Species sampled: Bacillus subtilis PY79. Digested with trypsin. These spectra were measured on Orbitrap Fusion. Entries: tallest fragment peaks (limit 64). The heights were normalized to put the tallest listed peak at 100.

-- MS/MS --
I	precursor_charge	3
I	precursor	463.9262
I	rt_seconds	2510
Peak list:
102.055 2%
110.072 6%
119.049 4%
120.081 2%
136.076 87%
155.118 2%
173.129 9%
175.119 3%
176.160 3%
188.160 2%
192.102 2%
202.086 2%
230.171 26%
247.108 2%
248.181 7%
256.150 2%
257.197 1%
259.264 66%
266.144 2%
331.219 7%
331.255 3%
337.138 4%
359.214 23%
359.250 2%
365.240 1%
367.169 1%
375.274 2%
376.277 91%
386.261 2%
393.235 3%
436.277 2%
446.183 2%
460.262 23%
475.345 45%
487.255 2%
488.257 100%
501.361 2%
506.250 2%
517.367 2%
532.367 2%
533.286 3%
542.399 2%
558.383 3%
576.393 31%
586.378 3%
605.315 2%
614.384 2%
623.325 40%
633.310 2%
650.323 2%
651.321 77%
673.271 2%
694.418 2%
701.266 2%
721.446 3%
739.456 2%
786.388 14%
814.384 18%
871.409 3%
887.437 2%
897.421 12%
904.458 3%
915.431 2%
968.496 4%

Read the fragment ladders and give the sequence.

The uncharged mass of the precursor at m/z 463.9262 (3+) is 1388.757 Da.

The y-ion series, read from the C-terminus, with a start of 19.018 (water plus a proton):
y1 376.277: +357.259 = K(+229.16)
y2 475.345: +99.068 = V
y3 576.393: +101.048 = T
y4 739.456: +163.063 = Y
The whole peptide (MH+) lies 650.31 above the last y ion, matching a gap (residues unknown)

The b ions, taken from the N-terminus, build up from a proton (1.007):
b1 359.214: +358.207 = E with the terminal +229.16
b2 488.257: +129.043 = E
b3 651.321: +163.064 = Y
b4 814.384: +163.063 = Y
b5 915.431: +101.047 = T
Last b -> MH+ - H2O (whole peptide): 456.32 = a gap, perhaps K(+229.16) + V

We match the spectrum to (tmt)-EEYYTVK(tmt), calculated mass 1388.759 Da.

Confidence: confident, 99%
Identified fragments:
mz,ion
376.28,y1
475.35,y2
576.39,y3
739.46,y4
359.21,b1
488.26,b2
651.32,b3
814.38,b4
915.43,b5
359.25,y1-NH3
558.38,y3-H2O
721.45,y4-H2O
633.31,b3-H2O
897.42,b5-H2O
331.22,a1
460.26,a2
623.33,a3
786.39,a4
887.44,a5
102.06,E immonium
136.08,Y immonium
230.17,cleaved tag